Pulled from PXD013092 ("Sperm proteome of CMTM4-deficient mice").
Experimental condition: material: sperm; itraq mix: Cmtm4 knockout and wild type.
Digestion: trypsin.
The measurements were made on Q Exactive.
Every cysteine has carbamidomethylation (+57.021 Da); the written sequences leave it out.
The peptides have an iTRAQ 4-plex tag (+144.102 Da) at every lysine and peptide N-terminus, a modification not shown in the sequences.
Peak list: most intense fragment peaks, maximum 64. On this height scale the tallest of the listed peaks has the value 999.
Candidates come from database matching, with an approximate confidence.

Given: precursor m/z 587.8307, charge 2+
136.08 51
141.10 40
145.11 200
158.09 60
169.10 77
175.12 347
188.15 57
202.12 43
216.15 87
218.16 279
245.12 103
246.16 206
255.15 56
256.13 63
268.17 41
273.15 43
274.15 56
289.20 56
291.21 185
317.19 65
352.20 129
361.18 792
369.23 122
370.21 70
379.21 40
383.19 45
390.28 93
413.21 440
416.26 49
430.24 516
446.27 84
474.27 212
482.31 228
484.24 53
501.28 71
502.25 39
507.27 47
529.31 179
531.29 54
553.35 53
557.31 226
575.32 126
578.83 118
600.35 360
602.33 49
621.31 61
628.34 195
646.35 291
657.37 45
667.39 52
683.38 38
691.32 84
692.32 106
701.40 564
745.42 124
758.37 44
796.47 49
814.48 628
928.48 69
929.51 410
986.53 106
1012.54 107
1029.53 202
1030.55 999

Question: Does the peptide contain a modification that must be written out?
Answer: No modification to report.

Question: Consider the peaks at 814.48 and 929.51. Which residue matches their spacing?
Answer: Spacing 115.03 -> aspartate (D), residue mass 115.03.

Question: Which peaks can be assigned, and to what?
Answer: internal PA-CO 141.10, intact tag 145.11, y1-NH3 158.09, internal PA 169.10, y1 175.12, a1 218.16, y2-NH3 245.12, b1 246.16, internal PAS 256.13, internal AVP 268.17, b2 361.18, y4-NH3 413.21, y4 430.24, a3 446.27, b3 474.27, y5 529.31, b4-H2O 557.31, b4 575.32, precursor-H2O++ 578.83, y6 600.35, b5-H2O 628.34, b5 646.35, y7-H2O 683.38, y7 701.40, b6 745.42, y8-H2O 796.47, y8 814.48, y9 929.51

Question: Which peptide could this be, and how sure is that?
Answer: TDLTAVPASR, 99%

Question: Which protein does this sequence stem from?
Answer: Isovaleryl-CoA dehydrogenase, mitochondrial (Ivd, Q9JHI5), residues 212 to 221.

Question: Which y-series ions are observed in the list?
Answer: y1, y4, y5, y6, y7, y8 and y9.